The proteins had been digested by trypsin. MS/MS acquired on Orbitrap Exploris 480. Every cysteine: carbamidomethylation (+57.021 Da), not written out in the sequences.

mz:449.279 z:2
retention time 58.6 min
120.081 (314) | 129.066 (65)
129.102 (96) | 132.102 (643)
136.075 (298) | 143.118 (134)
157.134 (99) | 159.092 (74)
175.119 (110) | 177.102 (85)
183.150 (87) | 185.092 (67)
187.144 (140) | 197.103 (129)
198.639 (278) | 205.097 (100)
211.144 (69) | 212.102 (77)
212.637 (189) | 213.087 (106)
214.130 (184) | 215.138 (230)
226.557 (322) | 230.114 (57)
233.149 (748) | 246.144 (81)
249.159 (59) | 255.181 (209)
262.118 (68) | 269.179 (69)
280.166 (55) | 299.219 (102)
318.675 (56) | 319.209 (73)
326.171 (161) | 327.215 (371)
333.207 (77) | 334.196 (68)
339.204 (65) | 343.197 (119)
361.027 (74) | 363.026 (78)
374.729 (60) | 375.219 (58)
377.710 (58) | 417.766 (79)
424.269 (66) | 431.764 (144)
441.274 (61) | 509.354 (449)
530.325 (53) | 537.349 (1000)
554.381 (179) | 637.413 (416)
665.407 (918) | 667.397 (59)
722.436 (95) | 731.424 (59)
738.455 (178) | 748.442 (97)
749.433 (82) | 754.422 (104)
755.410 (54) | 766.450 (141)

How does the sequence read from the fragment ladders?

Converting the precursor at m/z 449.279 (2+) to neutral mass gives 896.543 Da.

Starting from a proton (1.007), the b series reads from the N-terminus:
b2 214.130: +213.123 = a gap that fits G + R, or N + V (order open)
b3 327.215: +113.085 = L/I
b4 424.269: +97.054 = P
b5 537.349: +113.080 = L/I
b6 665.407: +128.058 = Q
b7 766.450: +101.043 = T
Final b -> MH+ less water: 113.09 = L/I

The steps fix [gap 213.123]LPLQTL, where a mass stands for residues that they leave open. Any L could be I.

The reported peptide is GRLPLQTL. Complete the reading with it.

213.123: GR, 213.123 by calculation
Whole peptide: calculated 896.544 Da, measured 896.543.

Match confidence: secure, 99%
Marked peaks: 132.102 -> y1, 233.149 -> y2, 214.130 -> b2, 327.215 -> b3, 424.269 -> b4, 212.637 -> b4²⁺, 537.349 -> b5, 269.179 -> b5²⁺, 665.407 -> b6, 333.207 -> b6²⁺, 766.450 -> b7, 215.138 -> y2-H2O, 343.197 -> y3-H2O, 667.397 -> y6-NH3, 197.103 -> b2-NH3, 748.442 -> b7-H2O, 749.433 -> b7-NH3, 374.729 -> b7-H2O²⁺, 375.219 -> b7-NH3²⁺, 299.219 -> a3, 509.354 -> a5, 637.413 -> a6, 738.455 -> a7, 183.150 -> internal-LP-CO, 211.144 -> internal-LP, 212.102 -> internal-QT-H2O, 230.114 -> internal-QT, 339.204 -> internal-PLQ